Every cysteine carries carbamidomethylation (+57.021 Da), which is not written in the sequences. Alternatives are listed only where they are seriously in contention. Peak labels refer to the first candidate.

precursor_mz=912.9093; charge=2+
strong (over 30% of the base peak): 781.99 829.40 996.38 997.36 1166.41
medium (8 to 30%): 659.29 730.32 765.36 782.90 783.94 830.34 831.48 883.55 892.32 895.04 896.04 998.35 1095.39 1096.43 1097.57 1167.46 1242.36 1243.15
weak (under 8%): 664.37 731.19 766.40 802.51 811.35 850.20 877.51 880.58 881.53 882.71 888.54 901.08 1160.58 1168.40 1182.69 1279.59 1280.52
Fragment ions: {"y8": 996.38, "y9": 1095.39, "y10": 1166.41, "y11": 1279.59, "y13 2+": 781.99, "b5": 659.29, "b6": 730.32, "b7": 829.40, "b7-H2O": 811.35, "b6 iso1": 731.19, "b7 iso1": 830.34, "y8 iso1": 997.36, "y9 iso1": 1096.43, "y10 iso1": 1167.46, "y11 iso1": 1280.52}
Sequence: DM[Oxidation]PWLAVPYDDETTR - 90%
Formula: C80H117N19O28S | Calculated mass: 1823.8036 Da | Error: +0.2 ppm | Explained intensity: 67% | Bond coverage: 5 of 14 | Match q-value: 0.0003 | Source protein: protein-disulfide reductase (KP509_32G016200, A0A8T2QR32) | Protein's organism: Ceratopteris richardii | Observed mass: 1823.804 Da | Stretches of unproven order: D1-M2, P3-W4, P8-R15

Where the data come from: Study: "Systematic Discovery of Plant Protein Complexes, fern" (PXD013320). Origin (species): Ceratopteris richardii. Sample details: run type: fraction series; material: frond extract; extract: native extract, size exclusion chromatography. The peptides result from digestion with trypsin. Measured on Orbitrap Fusion. Fragments were measured at unit resolution, so match them within 0.5 m/z.